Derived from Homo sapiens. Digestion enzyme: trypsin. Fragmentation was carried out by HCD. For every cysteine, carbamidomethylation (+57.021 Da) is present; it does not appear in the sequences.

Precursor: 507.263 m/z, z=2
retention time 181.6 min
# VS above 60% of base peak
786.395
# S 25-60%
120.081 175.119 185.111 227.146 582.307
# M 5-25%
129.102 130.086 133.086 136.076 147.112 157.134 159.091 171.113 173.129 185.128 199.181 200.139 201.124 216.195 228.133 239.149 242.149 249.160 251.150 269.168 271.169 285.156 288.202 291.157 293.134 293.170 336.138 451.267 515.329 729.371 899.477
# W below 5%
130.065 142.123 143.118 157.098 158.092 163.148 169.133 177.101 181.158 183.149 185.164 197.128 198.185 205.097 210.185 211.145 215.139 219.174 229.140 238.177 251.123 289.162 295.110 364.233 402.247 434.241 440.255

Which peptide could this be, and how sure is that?
[Carbamyl]-ALGFMYIR (high)

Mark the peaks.
y1 (175.119), y2 (288.202), y3 (451.267), y4 (582.307), y5 (729.371), y6 (786.395), y7 (899.477), b2 (228.133), b3 (285.156), y1-17 (158.092), y3-17 (434.241), a2 (200.139), int(LG-28) (143.118), int(LG) (171.113), int(GF-28) (177.101), int(GF) (205.097), int(MY) (295.110), int(GFM) (336.138), imm(F) (120.081), imm(Y) (136.076)